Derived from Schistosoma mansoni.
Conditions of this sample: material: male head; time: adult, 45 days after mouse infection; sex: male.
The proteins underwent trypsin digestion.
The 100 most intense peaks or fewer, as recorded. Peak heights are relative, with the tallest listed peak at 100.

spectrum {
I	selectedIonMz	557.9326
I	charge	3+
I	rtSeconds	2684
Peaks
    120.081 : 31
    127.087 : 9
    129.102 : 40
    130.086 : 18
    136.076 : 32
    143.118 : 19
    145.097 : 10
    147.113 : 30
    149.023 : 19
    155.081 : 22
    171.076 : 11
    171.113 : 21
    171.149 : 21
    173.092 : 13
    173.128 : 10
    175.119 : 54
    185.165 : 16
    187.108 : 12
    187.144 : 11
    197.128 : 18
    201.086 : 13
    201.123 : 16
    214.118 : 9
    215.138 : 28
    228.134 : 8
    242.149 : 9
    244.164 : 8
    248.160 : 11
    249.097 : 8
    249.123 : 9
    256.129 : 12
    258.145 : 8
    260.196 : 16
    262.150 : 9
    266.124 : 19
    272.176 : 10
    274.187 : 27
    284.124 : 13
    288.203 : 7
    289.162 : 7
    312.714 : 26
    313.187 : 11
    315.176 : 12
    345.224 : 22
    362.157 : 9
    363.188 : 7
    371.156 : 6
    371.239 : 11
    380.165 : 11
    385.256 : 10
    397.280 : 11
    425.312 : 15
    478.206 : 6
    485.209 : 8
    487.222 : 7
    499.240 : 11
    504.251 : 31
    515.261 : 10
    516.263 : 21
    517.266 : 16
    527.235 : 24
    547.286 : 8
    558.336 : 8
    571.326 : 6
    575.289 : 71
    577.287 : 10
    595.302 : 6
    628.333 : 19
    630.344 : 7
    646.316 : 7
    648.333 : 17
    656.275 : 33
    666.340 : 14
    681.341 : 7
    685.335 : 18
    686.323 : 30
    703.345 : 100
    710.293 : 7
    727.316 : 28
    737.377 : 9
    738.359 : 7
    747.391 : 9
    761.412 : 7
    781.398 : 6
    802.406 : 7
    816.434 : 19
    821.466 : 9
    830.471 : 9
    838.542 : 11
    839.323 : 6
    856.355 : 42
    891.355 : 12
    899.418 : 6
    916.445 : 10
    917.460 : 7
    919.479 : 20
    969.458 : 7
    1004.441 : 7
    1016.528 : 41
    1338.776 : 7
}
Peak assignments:
* 175.119 = y1
* 262.150 = y2
* 504.251 = y4
* 575.289 = y5
* 703.345 = y6
* 816.434 = y7
* 266.124 = b2
* 380.165 = b3
* 527.235 = b4
* 656.275 = b5
* 727.316 = b6
* 856.355 = b7
* 487.222 = y4-NH3
* 685.335 = y6-H2O
* 686.323 = y6-NH3
* 249.097 = b2-NH3
* 362.157 = b3-H2O
* 710.293 = b6-NH3
* 839.323 = b7-NH3
* 499.240 = a4
* 313.187 = IQA internal
* 120.081 = F immonium
Ranked matches:
1) HQNFEAEIQANQSR (confidence 99%)
Modifications: none; Protein match: Spectrin alpha chain (A0A5K4F8H0); Protein positions: 616-629; Organism: Schistosoma mansoni; Stretches of unproven order: H1-Q2, N11-Q12